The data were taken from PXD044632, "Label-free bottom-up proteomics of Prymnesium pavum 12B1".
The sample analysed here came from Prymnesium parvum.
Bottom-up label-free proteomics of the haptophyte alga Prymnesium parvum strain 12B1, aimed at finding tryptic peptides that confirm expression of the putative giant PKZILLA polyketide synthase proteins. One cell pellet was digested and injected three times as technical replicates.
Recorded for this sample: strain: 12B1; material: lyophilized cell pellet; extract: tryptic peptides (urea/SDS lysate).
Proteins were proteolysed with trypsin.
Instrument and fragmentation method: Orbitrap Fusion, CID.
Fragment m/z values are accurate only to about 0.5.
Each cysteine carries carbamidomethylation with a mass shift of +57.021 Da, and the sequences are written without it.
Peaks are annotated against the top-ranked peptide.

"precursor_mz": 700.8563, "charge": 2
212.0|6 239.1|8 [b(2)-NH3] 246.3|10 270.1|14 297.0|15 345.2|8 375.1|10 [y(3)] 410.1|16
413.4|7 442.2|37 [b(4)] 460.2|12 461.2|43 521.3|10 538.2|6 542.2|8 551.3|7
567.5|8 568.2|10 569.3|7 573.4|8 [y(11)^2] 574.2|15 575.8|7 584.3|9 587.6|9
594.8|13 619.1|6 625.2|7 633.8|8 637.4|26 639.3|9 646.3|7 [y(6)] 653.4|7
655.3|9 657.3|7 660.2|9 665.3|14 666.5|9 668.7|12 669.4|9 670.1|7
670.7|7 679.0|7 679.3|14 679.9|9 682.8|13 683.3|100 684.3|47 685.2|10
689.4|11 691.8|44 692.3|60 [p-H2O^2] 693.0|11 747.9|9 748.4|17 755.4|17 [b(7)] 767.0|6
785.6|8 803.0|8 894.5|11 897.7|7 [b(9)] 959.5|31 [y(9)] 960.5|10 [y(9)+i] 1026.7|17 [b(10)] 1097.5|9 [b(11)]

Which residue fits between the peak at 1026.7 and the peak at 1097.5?
A residue mass of 71.0, that of alanine (A), matches the observed gap of 70.8.

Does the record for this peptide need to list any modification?
No, none to report.

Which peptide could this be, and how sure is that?
VRADALEAAEAER (98%)

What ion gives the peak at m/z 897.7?
The ion b(9) gives the peak at m/z 897.7; it corresponds to the first 9 residues (VRADALEAA), charge 1+.

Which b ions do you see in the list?
b4, b7, b9, b10 and b11.